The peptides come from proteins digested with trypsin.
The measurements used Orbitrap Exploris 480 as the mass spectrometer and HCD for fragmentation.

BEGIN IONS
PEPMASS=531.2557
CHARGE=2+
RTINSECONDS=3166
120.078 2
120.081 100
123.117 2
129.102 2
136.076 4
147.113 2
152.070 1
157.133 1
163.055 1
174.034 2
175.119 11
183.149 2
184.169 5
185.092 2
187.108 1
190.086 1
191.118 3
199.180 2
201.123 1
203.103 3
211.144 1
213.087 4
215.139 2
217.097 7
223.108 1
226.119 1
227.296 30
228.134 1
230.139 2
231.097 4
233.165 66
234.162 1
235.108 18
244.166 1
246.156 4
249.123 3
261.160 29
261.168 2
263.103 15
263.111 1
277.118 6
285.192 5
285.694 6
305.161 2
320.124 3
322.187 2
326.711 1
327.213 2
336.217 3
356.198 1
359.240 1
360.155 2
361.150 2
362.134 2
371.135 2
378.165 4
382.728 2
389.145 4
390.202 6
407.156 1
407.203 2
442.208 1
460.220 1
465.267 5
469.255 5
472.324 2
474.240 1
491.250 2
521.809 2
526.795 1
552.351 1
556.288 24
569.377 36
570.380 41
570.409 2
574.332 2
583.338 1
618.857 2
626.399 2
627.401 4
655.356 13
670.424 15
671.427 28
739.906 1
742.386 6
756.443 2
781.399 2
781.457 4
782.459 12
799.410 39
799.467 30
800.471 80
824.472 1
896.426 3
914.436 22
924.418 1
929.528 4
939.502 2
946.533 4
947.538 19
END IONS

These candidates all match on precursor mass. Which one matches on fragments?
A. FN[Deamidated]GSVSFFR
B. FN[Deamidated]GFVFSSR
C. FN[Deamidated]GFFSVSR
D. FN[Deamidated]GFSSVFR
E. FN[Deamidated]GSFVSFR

Chosen: A (FN[Deamidated]GSVSFFR).

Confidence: firm
Marked peaks:
imm(F): 120.081
y7: 799.410
y4: 556.288
y8: 914.436
a2: 235.108
b2: 263.103
y5: 655.356
y1: 175.119
y6: 742.386
y3: 469.255
b4-H2O: 389.145
b3: 320.124
y8-H2O: 896.426
y7-H2O: 781.399
y2: 322.187
y2-NH3: 305.161
b4: 407.156